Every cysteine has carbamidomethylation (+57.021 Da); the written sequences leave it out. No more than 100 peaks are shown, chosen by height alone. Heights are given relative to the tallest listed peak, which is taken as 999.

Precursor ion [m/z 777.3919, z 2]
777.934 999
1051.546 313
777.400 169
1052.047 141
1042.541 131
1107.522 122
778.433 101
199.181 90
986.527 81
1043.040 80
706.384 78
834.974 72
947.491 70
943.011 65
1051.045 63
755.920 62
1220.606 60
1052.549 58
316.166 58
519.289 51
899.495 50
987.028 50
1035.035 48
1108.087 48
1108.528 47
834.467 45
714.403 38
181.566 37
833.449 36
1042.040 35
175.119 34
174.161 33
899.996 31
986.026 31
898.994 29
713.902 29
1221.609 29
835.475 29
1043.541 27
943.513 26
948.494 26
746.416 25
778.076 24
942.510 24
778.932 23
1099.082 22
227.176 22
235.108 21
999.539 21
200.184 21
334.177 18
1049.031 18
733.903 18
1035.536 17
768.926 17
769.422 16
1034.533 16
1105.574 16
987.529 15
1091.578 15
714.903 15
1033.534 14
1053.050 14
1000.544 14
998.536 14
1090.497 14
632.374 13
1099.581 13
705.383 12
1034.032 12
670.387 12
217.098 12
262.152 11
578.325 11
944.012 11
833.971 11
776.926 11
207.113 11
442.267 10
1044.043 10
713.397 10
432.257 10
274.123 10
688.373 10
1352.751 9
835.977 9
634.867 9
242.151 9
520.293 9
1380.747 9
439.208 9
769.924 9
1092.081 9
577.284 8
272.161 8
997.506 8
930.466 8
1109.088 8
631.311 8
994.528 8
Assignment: FSVLCNSNISK(ac)SR
Reliability: high
Formula: C65H108N20O22S; Calculated monoisotopic mass: 1552.7668 Da; Error: +1.6 ppm; Intensity explained: 16%; Cleavages seen: 11 of 12; Protein match: Exosome complex exonuclease RRP6 (RRP6, Q12149); Taxon: Saccharomyces cerevisiae; Order not shown by the fragments: F1-S2
Fragment matches: 175.119 y1, 207.113 a2, 217.098 b2-H2O, 235.108 b2, 262.152 y2, 316.166 b3-H2O, 334.177 b3, 432.257 y3, 519.289 y4, 520.293 y4 isotope, 632.374 y5, 746.416 y6, 833.449 y7, 930.466 y8-NH3, 947.491 y8, 948.494 y8 isotope, 1090.497 y9-NH3, 1107.522 y9, 1108.528 y9 isotope, 1220.606 y10, 1221.609 y10 isotope

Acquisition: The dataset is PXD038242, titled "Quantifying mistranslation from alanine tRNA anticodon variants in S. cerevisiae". Source species: Saccharomyces cerevisiae. Sample details: material: cells; medium: medium lacking leucine and uracil. Enzyme: trypsin. Acquisition details: instrument Orbitrap Eclipse, fragmentation HCD.